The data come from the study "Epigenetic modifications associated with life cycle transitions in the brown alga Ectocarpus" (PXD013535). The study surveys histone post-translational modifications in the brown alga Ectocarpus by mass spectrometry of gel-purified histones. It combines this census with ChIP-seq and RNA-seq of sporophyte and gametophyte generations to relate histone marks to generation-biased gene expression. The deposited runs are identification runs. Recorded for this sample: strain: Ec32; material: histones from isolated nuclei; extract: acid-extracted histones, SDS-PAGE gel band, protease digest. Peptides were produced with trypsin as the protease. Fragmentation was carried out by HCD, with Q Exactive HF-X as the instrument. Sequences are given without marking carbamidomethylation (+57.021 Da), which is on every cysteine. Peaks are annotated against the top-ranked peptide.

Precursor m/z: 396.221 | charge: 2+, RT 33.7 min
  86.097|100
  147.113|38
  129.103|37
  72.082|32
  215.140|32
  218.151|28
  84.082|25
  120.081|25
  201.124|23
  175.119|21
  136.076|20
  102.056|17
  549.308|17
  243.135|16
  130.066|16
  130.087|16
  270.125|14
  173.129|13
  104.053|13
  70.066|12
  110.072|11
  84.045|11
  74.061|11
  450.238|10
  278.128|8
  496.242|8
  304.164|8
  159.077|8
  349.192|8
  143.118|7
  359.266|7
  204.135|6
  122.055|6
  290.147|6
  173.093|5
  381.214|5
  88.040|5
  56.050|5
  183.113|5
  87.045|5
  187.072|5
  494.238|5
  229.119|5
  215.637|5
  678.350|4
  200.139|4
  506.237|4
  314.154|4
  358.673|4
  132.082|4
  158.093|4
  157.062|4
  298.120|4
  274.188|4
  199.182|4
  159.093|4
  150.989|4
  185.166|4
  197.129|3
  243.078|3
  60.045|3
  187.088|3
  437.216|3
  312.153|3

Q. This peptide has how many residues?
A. Peptide length = 7 residues.

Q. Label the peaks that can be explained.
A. 147.113 [y1 +K] | 218.151 [y2 +A] | 349.192 [y3 +M] | 450.238 [y4 +T] | 549.308 [y5 +V] | 678.350 [y6 +E] | 243.135 [b2 +LE] | 129.103 [y1-H2O] | 130.087 [y1-NH3] | 200.139 [y2-H2O] | 201.124 [y2-NH3] | 215.140 [a2] | 229.119 [internal-EV] | 72.082 [V immonium] | 74.061 [T immonium] | 84.045 [E-H2O immonium] | 84.082 [K-NH3 immonium] | 86.097 [L/I immonium] | 102.056 [E immonium] | 104.053 [M immonium]

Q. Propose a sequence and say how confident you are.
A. {"LEVTMAK": "near certain"}

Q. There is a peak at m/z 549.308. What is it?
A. Identity of m/z 549.308: y5 - the last 5 residues (VTMAK), charge 1+.

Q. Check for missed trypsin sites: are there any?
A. Count: 0.

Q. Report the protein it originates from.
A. Uncharacterized protein (Esi_0025_0082, D7FTF9), residues 531 to 537.

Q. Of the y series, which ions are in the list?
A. y1, y2, y3, y4, y5 and y6.